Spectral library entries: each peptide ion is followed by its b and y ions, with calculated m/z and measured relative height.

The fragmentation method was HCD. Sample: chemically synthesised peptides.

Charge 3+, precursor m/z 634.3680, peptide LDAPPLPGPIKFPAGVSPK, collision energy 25
147.113	2.6 = y1;
229.118	54.3 = b2;
244.166	3.4 = y2;
300.155	25.4 = b3;
328.192	4.7 = y7 2+;
331.198	1.6 = y3;
397.208	4.1 = b4;
401.727	2.8 = y8 2+;
465.774	2.0 = y9 2+;
494.261	1.2 = b5;
558.325	28.7 = y6;
607.345	2.7 = b6;
623.863	0.9 = b12 2+;
647.880	32.7 = y13 2+;
655.377	9.1 = y7;
704.422	3.4 = y14 2+;
752.948	92.1 = y15 2+;
801.474	100.0 = y16 2+;
836.993	43.1 = y17 2+;
894.506	25.6 = y18 2+;
1294.752	1.7 = y13

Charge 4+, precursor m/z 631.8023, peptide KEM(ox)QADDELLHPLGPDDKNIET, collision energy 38
120.066	100.0 = y1;
258.145	6.8 = b2;
267.123	6.1 = b4 2+;
405.180	11.9 = b3;
533.239	25.6 = b4;
595.274	20.8 = b10 2+;
604.276	7.7 = b5;
663.803	14.5 = b11 2+;
707.343	4.0 = y19 3+;
719.303	12.3 = b6;
721.672	3.6 = b19 3+;
768.872	4.1 = b13 2+;
797.383	11.8 = b14 2+;
799.369	10.4 = y21 3+;
834.330	14.9 = b7;
903.422	10.5 = b16 2+;
960.936	8.6 = b17 2+;
963.372	13.8 = b8;
988.458	4.3 = y9;
1076.456	13.0 = b9;
1189.541	14.9 = b10;
1198.595	3.9 = y11;
1326.599	7.0 = b11

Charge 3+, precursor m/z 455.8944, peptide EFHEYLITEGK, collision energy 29
147.113	11.9 = y1;
204.134	65.0 = y2;
217.616	5.6 = y4 2+;
274.158	3.7 = y5 2+;
333.177	19.4 = y3;
414.177	10.2 = b3;
434.225	100.0 = y4;
543.220	20.0 = b4;
547.309	49.1 = y5;
618.817	6.1 = y10 2+;
660.393	5.6 = y6;
706.283	30.9 = b5;
819.367	22.7 = b6

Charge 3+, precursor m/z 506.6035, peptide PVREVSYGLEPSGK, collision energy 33
147.113	14.4 = y1;
194.613	5.4 = y4 2+;
197.128	3.8 = b2;
204.134	12.6 = y2;
241.640	8.4 = b4 2+;
291.166	18.4 = y3;
315.676	2.3 = y6 2+;
334.690	16.2 = b6 2+;
353.230	3.5 = b3;
388.219	100.0 = y4;
425.719	3.2 = y8 2+;
444.732	7.4 = b8 2+;
482.272	9.0 = b4;
517.262	19.4 = y5;
581.341	12.1 = b5;
630.346	12.3 = y6;
661.341	6.5 = y12 2+;
668.373	45.5 = b6;
687.367	45.4 = y7;
710.875	8.1 = y13 2+;
831.436	7.6 = b7;
850.430	10.9 = y8;
888.457	31.3 = b8;
937.463	5.0 = y9;
1001.541	7.8 = b9;
1130.584	2.8 = b10

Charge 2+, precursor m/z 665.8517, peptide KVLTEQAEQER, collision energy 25
175.119	11.5 = y1;
228.171	31.2 = b2;
304.162	5.8 = y2;
341.255	29.3 = b3;
432.220	14.0 = y3;
442.302	9.8 = b4;
495.728	2.0 = y8 2+;
552.270	12.4 = y9 2+;
561.263	14.8 = y4;
571.345	13.0 = b5;
601.804	12.0 = y10 2+;
632.300	25.3 = y5;
699.404	9.6 = b6;
760.358	35.0 = y6;
770.441	7.8 = b7;
889.401	32.3 = y7;
899.483	7.3 = b8;
990.449	61.2 = y8;
1027.542	3.5 = b9;
1103.533	100.0 = y9;
1156.584	6.4 = b10;
1202.601	31.1 = y10

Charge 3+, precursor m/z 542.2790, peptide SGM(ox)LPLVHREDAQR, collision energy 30
145.061	1.4 = b2;
175.119	2.5 = y1;
292.096	16.6 = b3;
374.215	4.5 = y3;
387.696	0.6 = y6 2+;
405.180	1.4 = b4;
456.226	3.8 = y7 2+;
489.242	0.6 = y4;
505.760	3.9 = y8 2+;
562.302	4.7 = y9 2+;
610.828	100.0 = y10 2+;
615.317	0.5 = b6;
618.284	0.4 = y5;
667.370	27.8 = y11 2+;
740.888	4.0 = y12 2+;
769.399	1.7 = y13 2+

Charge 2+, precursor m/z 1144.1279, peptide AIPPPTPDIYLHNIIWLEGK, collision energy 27
185.128	1.8 = b2;
204.134	0.5 = y2;
282.181	0.8 = b3;
333.177	1.8 = y3;
446.261	2.3 = y4;
632.340	2.8 = y5;
745.424	0.9 = y6;
855.964	0.9 = y14 2+;
955.015	5.1 = y16 2+;
972.551	1.1 = y8;
1003.541	15.7 = y17 2+;
1052.067	100.0 = y18 2+;
1109.610	1.1 = y9;
1385.758	0.6 = y11;
1498.842	0.8 = y12;
1710.921	1.9 = y14;
1909.022	0.8 = y16

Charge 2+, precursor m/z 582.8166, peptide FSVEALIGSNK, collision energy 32
147.113	36.9 = y1;
235.108	64.3 = b2;
261.156	21.5 = y2;
334.176	6.7 = b3;
348.188	17.2 = y3;
405.209	87.3 = y4;
463.219	6.9 = b4;
509.282	5.9 = y10 2+;
518.293	58.1 = y5;
534.256	13.6 = b5;
631.377	45.8 = y6;
647.340	8.6 = b6;
702.414	80.6 = y7;
760.424	7.2 = b7;
831.457	100.0 = y8;
930.525	63.0 = y9;
1017.557	37.8 = y10

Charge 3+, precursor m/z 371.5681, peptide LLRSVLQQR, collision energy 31
175.119	49.5 = y1;
227.175	4.3 = b2;
303.178	30.9 = y2;
383.277	8.7 = b3;
431.236	76.8 = y3;
443.764	30.0 = y7 2+;
470.309	17.4 = b4;
500.307	100.0 = y8 2+;
544.320	32.4 = y4;
569.377	70.0 = b5;
682.461	8.1 = b6;
730.421	5.5 = y6

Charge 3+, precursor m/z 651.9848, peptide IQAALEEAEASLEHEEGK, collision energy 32
147.113	44.6 = y1;
204.134	60.2 = y2;
242.150	100.0 = b2;
313.187	29.4 = b3;
384.224	12.9 = b4;
462.219	16.7 = y4;
599.278	43.8 = y5;
600.281	26.8 = y11 2+;
664.802	16.3 = y12 2+;
728.321	33.9 = y6;
729.323	42.2 = y13 2+;
821.384	19.7 = y15 2+;
826.430	20.5 = b8;
841.405	24.4 = y7;
856.902	56.6 = y16 2+;
928.437	72.1 = y8;
999.474	62.0 = y9;
1128.517	33.1 = y10;
1199.554	34.5 = y11;
1328.596	36.0 = y12

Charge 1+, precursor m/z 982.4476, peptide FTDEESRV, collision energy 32
274.187	4.6 = y2;
361.219	53.5 = y3;
364.150	5.7 = b3;
490.262	22.6 = y4;
493.193	10.2 = b4;
619.305	100.0 = y5;
622.235	9.5 = b5;
734.332	8.8 = y6;
865.369	25.6 = b7